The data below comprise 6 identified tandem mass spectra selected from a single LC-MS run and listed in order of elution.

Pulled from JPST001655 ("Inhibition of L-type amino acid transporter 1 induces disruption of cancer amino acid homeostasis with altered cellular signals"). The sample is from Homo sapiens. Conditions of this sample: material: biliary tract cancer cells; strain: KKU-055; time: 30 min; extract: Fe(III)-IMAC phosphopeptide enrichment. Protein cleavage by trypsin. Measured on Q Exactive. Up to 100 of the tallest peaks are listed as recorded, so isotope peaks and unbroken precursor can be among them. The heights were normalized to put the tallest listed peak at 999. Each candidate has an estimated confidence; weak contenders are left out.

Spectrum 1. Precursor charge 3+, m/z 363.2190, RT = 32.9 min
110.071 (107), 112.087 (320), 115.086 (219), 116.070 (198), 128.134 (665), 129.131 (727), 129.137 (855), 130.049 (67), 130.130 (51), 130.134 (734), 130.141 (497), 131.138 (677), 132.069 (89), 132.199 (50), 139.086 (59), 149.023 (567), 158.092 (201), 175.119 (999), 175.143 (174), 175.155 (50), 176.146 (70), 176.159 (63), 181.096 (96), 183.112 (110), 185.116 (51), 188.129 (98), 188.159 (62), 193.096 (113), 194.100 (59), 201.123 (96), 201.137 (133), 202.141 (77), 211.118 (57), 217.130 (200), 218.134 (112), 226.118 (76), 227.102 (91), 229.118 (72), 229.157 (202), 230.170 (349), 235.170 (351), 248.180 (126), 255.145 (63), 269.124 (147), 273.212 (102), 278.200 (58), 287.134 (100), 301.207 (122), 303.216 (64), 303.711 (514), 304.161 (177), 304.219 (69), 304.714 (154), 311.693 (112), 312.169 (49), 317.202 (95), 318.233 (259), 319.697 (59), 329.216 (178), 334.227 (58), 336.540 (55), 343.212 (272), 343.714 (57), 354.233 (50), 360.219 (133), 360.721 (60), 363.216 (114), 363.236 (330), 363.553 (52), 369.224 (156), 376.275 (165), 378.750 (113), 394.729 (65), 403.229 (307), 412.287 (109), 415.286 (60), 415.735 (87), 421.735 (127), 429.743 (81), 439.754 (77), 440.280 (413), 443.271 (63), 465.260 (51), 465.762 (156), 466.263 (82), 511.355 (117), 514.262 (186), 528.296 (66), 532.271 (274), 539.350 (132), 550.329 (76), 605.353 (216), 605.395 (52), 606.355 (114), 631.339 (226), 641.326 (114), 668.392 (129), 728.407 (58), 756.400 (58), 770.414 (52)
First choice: [TMT6plex]-ARVEVER
Posterior probability: 99%
Calculated mass: 1086.6348 Da | Bonds covered: 6 of 6 | Protein: Vimentin (VIM, P08670) | Position in protein: 169-175
Matched peaks: y1 (175.119) | reporter ion (129.137) | reporter ion (130.134) | reporter ion (129.131) | reporter ion (131.138) | reporter ion (128.134) | reporter ion (130.141) | b2-NH3 (440.280) | tag ion (230.170) | Imm-R-NH3 (112.087) | y3 (403.229) | y4 (532.271) | b4++ (343.212) | y5 (631.339) | b2++ (229.157) | y1-NH3 (158.092) | y4-H2O (514.262) | y2 (304.161) | b3-NH3 (539.350) | b4-NH3 (668.392) | b1 (301.207) | p+++ (363.216) | a1 (273.212) | y2-NH3 (287.134) | y5+++ (211.118) | b4++ isotope (343.714) | p+++ isotope (363.553) | y6-NH3 (770.414) | reporter ion (130.130)

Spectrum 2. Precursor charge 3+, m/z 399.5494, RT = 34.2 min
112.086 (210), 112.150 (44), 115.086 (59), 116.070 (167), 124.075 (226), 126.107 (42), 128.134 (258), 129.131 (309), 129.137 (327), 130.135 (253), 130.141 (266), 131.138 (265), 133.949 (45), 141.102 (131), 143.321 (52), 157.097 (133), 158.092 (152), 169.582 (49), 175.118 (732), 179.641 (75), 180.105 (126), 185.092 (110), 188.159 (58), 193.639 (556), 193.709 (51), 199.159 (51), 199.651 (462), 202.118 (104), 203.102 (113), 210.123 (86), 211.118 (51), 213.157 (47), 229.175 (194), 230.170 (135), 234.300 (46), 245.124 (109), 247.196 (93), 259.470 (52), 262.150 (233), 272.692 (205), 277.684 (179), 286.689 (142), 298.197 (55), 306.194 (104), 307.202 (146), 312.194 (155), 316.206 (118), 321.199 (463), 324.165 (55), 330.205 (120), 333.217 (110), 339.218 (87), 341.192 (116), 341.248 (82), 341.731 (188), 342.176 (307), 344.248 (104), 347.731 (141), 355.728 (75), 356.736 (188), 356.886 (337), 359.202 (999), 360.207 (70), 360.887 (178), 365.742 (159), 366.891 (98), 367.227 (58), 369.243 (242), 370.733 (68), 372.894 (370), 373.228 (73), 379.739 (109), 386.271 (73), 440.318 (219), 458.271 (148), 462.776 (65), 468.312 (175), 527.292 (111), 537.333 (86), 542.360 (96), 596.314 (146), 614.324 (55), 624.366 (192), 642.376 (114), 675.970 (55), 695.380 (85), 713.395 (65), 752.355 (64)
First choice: [TMT6plex]-RVSS[Phospho]VPSR
Posterior probability: 85%
Not ruled out: [TMT6plex]-RVS[Phospho]SVPSR [15%]
Calculated mass: 1195.6277 Da | Bonds covered: 6 of 7 | Protein: Plakophilin-4 (PKP4, Q99569) | Position in protein: 211-218
Matched peaks for the first candidate: y3 (359.202) | y1 (175.118) | b1++ (193.639) | b4-H3PO4++ (321.199) | reporter ion (129.137) | reporter ion (129.131) | y3-NH3 (342.176) | reporter ion (130.141) | reporter ion (131.138) | reporter ion (128.134) | reporter ion (130.135) | y2 (262.150) | Imm-R-NH3 (112.086) | b3-H2O++ (277.684) | b2-NH3 (468.312) | y1-NH3 (158.092) | y4 (458.271) | b3++ (286.689) | tag ion (230.170) | internal PS-CO (157.097) | y3++ (180.105) | y3-H2O (341.192) | y5-H3PO4 (527.292) | internal PS (185.092) | y2-NH3 (245.124) | p-H3PO4+++ (366.891) | b1 (386.271) | y3 isotope (360.207) | b5-H3PO4++ (370.733) | y7-H3PO4 (713.395) | b7-H3PO4++ (462.776) | p-H3PO4+++ isotope (367.227) | y6-H3PO4 (614.324)

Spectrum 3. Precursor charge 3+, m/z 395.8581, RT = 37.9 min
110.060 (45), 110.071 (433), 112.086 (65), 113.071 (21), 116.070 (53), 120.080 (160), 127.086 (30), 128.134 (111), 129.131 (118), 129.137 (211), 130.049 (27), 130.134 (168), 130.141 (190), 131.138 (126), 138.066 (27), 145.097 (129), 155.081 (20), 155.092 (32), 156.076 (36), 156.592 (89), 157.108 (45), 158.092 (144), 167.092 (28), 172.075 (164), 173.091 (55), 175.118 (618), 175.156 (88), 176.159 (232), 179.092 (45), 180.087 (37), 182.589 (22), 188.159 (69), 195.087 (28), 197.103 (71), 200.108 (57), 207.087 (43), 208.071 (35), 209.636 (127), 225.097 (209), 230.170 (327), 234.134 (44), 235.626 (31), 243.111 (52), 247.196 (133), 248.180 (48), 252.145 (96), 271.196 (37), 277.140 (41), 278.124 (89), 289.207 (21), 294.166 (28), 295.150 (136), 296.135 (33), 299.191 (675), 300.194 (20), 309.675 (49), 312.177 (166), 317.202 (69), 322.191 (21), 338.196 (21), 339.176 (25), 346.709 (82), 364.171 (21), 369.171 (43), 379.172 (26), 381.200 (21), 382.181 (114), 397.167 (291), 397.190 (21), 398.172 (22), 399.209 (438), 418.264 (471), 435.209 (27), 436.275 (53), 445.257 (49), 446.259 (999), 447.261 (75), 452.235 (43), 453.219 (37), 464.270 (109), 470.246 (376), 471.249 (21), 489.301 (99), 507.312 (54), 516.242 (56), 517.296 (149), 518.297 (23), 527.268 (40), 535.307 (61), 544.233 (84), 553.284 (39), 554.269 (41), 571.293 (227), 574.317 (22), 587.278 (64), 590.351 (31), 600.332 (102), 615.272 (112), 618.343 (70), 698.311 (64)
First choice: [TMT6plex]-S[Phospho]FATASHR
Posterior probability: 99%
Calculated mass: 1184.5542 Da | Bonds covered: 6 of 7 | Protein: Bcl-2-associated transcription factor 1 (BCLAF1, Q9NYF8) | Position in protein: 422-429
Matched peaks: b2-H3PO4 (446.259) | y1 (175.118) | y3 (399.209) | Imm-H (110.071) | y4 (470.246) | tag ion (230.170) | y5 (571.293) | reporter ion (129.137) | internal SH (225.097) | reporter ion (130.141) | reporter ion (130.134) | y2 (312.177) | Imm-F (120.080) | b3-H3PO4 (517.296) | y1-NH3 (158.092) | y2-NH3 (295.150) | internal AT-CO (145.097) | reporter ion (131.138) | reporter ion (129.131) | y3-NH3 (382.181) | b3 (615.272) | reporter ion (128.134) | internal ASH-H2O (278.124) | y2++ (156.592) | b2 (544.233) | b2-H3PO4 isotope (447.261) | internal SH-CO (197.103) | b4-H3PO4 (618.343) | Imm-R-NH3 (112.086) | b4-H2O (698.311) | a3 (587.278) | y3++ (200.108) | a2 (516.242) | internal AT (173.091) | y1-H2O (157.108) | y4-H2O (452.235) | internal SH-H2O (207.087) | a1 (369.171) | y5-NH3 (554.269) | y5-H2O (553.284) | y4-NH3 (453.219) | internal ASH (296.135) | y4++ (235.626) | y2-H2O (294.166) | b3-H3PO4 isotope (518.297) | y3-H2O (381.200) | y4 isotope (471.249) | internal AT-H2O (155.081)

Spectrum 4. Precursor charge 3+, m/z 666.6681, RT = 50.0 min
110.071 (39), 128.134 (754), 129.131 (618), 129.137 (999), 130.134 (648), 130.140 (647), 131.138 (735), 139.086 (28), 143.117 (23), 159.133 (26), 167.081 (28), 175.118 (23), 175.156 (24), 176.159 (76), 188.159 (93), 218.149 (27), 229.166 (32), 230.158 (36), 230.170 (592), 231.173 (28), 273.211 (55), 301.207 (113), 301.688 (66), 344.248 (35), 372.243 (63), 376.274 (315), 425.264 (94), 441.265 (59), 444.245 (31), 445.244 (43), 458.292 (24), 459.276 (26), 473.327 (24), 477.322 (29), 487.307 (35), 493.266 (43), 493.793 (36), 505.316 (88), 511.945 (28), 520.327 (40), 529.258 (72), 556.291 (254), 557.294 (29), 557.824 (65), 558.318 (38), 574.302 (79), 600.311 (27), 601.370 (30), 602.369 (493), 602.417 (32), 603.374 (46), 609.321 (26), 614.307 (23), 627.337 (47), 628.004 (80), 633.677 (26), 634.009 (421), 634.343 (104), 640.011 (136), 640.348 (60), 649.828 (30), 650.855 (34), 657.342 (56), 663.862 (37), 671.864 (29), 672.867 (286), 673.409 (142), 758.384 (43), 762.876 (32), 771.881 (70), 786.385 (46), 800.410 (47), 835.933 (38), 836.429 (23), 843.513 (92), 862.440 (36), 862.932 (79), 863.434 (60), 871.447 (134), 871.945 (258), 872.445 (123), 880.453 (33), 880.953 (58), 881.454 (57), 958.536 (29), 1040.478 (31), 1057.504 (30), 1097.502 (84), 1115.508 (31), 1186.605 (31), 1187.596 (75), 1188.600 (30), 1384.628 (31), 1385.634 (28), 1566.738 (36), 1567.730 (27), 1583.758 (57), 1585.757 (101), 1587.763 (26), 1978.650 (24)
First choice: [TMT6plex]-AASDT[Phospho]ERDGLAPEK[TMT6plex]
Posterior probability: 98%
Calculated mass: 1996.9872 Da | Bonds covered: 11 of 13 | Protein: Arginine/serine-rich coiled-coil protein 2 (RSRC2, Q7L4I2) | Position in protein: 2-15
Matched peaks: reporter ion (129.137) | reporter ion (128.134) | reporter ion (131.138) | reporter ion (130.134) | reporter ion (130.140) | reporter ion (129.131) | tag ion (230.170) | y3 (602.369) | p-H3PO4+++ (634.009) | y1 (376.274) | b4-H2O (556.291) | y4 (673.409) | b1 (301.207) | p-H3PO4+++ isotope (634.343) | y6 (843.513) | y2 (505.316) | b4 (574.302) | b8-H3PO4++ (529.258) | y3++ (301.688) | y8++ (557.824) | b2 (372.243) | b3-H2O (441.265) | b5-H3PO4 (657.342) | a1 (273.211) | y13-H3PO4++ (800.410) | b6-H3PO4 (786.385) | y3 isotope (603.374) | y10-H3PO4++ (663.862) | y2-H2O (487.307) | a2 (344.248) | b13-H3PO4++ (762.876) | b11-H3PO4++ (649.828) | b8-H3PO4 (1057.504) | y7 (958.536) | b4-H2O isotope (557.294) | tag ion isotope (231.173) | b3 (459.276) | b10-H3PO4++ (614.307)

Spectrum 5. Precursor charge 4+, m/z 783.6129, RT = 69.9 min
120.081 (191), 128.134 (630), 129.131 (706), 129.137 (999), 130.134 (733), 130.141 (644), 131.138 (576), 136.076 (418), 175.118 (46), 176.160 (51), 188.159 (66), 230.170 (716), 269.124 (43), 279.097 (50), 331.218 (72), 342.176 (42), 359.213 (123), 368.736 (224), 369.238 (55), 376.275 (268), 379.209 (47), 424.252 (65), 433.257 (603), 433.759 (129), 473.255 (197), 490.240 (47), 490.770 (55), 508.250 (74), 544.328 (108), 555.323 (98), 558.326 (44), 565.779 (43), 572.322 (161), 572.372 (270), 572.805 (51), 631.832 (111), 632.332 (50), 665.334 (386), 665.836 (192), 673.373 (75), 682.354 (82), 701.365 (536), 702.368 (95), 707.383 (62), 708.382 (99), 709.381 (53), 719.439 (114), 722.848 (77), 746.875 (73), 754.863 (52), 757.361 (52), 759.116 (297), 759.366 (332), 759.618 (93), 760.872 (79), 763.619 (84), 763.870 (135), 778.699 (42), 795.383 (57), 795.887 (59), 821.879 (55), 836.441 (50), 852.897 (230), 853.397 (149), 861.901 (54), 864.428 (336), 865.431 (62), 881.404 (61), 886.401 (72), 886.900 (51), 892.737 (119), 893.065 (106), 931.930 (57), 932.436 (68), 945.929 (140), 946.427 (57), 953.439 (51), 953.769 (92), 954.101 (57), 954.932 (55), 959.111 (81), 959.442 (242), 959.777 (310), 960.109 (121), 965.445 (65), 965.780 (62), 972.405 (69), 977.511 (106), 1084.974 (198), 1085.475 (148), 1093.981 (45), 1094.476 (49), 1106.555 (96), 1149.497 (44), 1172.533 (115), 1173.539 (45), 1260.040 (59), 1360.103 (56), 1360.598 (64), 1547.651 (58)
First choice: [TMT6plex]-ENVEYIEREES[Phospho]DGEYDEFGRK[TMT6plex]
Posterior probability: 99%
Calculated mass: 3130.4174 Da | Bonds covered: 15 of 20 | Protein: Zinc finger Ran-binding domain-containing protein 2 (ZRANB2, O95218) | Position in protein: 110-130
Matched peaks: reporter ion (129.137) | reporter ion (130.134) | tag ion (230.170) | reporter ion (129.131) | reporter ion (130.141) | reporter ion (128.134) | y5++ (433.257) | reporter ion (131.138) | b4 (701.365) | Imm-Y (136.076) | y9++ (665.334) | b5 (864.428) | p-H3PO4++++ isotope (759.366) | p-H3PO4++++ (759.116) | y3-NH3 (572.372) | y1 (376.275) | b12-H3PO4++ (852.897) | y4++ (368.736) | b16-H3PO4++ (1084.974) | b2 (473.255) | y9++ isotope (665.836) | Imm-F (120.081) | b3 (572.322) | b12-H3PO4++ isotope (853.397) | b16-H3PO4++ isotope (1085.475) | b14-H3PO4++ (945.929) | y5++ isotope (433.759) | b1 (359.213) | y4-NH3 (719.439) | b8++ (631.832) | a3 (544.328) | b6 (977.511) | b7 (1106.555) | b4 isotope (702.368) | p-H3PO4++++ 2nd isotope (759.618) | b10++ (760.872) | y10++ (722.848) | a4 (673.373) | a1 (331.218) | y13-H3PO4++ (886.401) | y5-H2O++ (424.252) | b5 isotope (865.431) | b13-H3PO4++ (881.404) | b11-H3PO4++ isotope (795.887) | b14-H3PO4++ isotope (946.427) | b11-H3PO4++ (795.383) | y6++ (490.770) | y4++ isotope (369.238) | y12-H3PO4++ (821.879) | y11-H3PO4++ (757.361) | y13-H3PO4++ isotope (886.900) | internal YD (279.097) | b8++ isotope (632.332) | internal EFGR (490.240) | b17-H3PO4++ (1149.497)

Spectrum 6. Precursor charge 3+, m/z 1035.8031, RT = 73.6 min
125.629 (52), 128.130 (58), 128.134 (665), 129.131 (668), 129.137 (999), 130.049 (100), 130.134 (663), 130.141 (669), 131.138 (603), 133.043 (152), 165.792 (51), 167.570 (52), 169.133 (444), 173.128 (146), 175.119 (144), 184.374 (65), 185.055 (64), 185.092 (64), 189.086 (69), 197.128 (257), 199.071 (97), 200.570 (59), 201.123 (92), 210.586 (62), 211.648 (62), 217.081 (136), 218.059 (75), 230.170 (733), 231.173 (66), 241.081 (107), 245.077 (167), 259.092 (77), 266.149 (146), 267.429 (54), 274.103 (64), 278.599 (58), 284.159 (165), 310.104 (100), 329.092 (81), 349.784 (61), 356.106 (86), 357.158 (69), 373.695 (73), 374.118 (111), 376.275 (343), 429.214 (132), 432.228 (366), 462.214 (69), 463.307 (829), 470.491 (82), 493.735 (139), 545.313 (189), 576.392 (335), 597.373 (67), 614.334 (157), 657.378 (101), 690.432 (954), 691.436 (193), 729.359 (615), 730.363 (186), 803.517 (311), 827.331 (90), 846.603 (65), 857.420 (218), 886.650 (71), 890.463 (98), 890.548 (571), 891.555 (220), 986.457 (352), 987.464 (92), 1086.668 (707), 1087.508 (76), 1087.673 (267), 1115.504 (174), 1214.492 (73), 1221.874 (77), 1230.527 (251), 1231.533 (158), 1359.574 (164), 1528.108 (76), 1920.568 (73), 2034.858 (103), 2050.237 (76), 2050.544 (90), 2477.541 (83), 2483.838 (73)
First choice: [TMT6plex]-SDIS[Phospho]DQEEDEESEGC[Carbamidomethyl]PVSINLSK[TMT6plex]
Posterior probability: 99%
Calculated mass: 3104.3786 Da | Bonds covered: 10 of 22 | Protein: Pericentriolar material 1 protein (PCM1, Q15154) | Position in protein: 1765-1787
Matched peaks: reporter ion (129.137) | y4 (690.432) | y2 (463.307) | tag ion (230.170) | y8 (1086.668) | reporter ion (130.141) | reporter ion (129.131) | reporter ion (128.134) | reporter ion (130.134) | b5-H3PO4 (729.359) | reporter ion (131.138) | y6 (890.548) | internal PV-CO (169.133) | b2 (432.228) | b7-H3PO4 (986.457) | y1 (376.275) | y3 (576.392) | y5 (803.517) | y8 isotope (1087.673) | internal PV (197.128) | b9-H3PO4 (1230.527) | y6 isotope (891.555) | b6-H3PO4 (857.420) | y4 isotope (691.436) | b3 (545.313) | b5-H3PO4 isotope (730.363) | b8-H3PO4 (1115.504) | internal ED (245.077) | internal PVS (284.159) | b10-H3PO4 (1359.574) | b9-H3PO4 isotope (1231.533) | b4-H3PO4 (614.334) | Imm-C(cam) (133.043) | internal SI-CO (173.128) | internal PVS-H2O (266.149) | internal ES (217.081) | internal EED (374.118) | internal EE-H2O (241.081) | internal ES-H2O (199.071) | b7-H3PO4 isotope (987.464) | internal SI (201.123) | b5 (827.331) | internal EED-H2O (356.106) | internal EE (259.092) | internal GC[Carbamidomethyl] (218.059) | internal C[Carbamidomethyl]PV (357.158) | internal ES-CO (189.086) | tag ion isotope (231.173) | internal SEG (274.103) | reporter ion (128.130)